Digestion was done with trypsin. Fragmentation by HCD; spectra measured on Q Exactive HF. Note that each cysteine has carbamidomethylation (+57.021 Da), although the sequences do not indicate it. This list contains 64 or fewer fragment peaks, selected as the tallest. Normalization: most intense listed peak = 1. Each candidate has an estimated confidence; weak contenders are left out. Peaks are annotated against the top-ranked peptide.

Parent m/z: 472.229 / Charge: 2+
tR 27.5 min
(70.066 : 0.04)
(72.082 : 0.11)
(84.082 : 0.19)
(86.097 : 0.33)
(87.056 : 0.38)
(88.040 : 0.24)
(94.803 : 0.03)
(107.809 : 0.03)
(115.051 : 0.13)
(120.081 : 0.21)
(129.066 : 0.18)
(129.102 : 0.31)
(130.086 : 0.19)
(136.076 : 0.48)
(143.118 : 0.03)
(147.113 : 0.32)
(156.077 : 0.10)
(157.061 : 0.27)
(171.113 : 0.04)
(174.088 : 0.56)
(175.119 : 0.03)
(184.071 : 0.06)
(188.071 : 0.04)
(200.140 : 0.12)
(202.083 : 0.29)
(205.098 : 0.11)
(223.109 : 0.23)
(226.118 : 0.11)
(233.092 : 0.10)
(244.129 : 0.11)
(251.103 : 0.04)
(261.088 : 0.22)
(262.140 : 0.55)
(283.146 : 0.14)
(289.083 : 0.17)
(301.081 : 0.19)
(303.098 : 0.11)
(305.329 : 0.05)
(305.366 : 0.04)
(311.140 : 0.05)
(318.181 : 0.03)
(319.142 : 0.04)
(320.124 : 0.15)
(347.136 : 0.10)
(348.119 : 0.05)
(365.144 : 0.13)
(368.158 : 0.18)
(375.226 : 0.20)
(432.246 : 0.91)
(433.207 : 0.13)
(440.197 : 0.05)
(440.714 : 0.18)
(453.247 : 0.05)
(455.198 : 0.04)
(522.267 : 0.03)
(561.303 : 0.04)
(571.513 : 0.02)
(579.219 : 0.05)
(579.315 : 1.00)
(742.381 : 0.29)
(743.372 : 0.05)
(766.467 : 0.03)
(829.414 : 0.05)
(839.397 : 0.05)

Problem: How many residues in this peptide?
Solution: Its length is 8 residues.

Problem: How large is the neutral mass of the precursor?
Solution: It is 942.443 Da, since (m/z − 1.00728) × 2 gives that value.

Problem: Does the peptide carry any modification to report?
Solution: No modifications to list.

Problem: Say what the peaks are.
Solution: 147.113 y1+, 262.140 y2+, 375.226 y3+, 432.246 y4+, 579.315 y5+, 742.381 y6+, 829.414 y7+, 202.083 b2+, 365.144 b3+, 129.102 y1-H2O+, 130.086 y1-NH3+, 244.129 y2-H2O+, 561.303 y5-H2O+, 184.071 b2-H2O+, 347.136 b3-H2O+, 348.119 b3-NH3+, 87.056 a1+, 174.088 a2+, 143.118 int. GL-CO, 171.113 int. GL, 205.098 int. FG, 223.109 int. SY-CO, 233.092 int. SY-H2O, 251.103 int. SY, 283.146 int. YF-CO, 311.140 int. YF, 318.181 int. FGL, 433.207 int. FGLD, 84.082 immonium K-NH3, 86.097 immonium L/I, 88.040 immonium D, 120.081 immonium F, 136.076 immonium Y

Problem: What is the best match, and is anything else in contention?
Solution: NSYFGLDK - secure

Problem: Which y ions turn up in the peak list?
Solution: y1, y2, y3, y4, y5, y6 and y7.